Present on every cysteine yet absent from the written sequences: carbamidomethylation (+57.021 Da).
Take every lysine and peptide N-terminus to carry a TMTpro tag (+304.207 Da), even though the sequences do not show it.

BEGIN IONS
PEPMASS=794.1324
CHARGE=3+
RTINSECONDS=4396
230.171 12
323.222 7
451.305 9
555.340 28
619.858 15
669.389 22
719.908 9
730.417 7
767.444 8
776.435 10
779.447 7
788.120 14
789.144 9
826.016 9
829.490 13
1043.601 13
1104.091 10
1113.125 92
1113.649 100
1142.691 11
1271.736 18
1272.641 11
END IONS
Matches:
1) TKGVDEVTIVNILTNR (90%)
Precursor mass error: -9.6 ppm; Backbone bonds with an ion: 6 of 15; Stretches of unproven order: T1-D5, N11-R16
Peak identities:
* 555.340 = b5(2+)
* 619.858 = b6(2+)
* 669.389 = b7(2+)
* 719.908 = b8(2+)
* 730.417 = y6
* 767.444 = b9-H2O(2+)
* 788.120 = prec-H2O(3+)
* 829.490 = y7
* 1043.601 = y9
* 1142.691 = y10
* 1271.736 = y11

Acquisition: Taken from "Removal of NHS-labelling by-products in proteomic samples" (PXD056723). Organisms in this study: Homo sapiens and Bos taurus. Sample conditions: strain: Expi293; material: cell line tryptic peptides; treatment: Tris quench. The protein sample was treated with trypsin for digestion. The mass spectrometer used was Orbitrap Ascend, with HCD as the fragmentation method.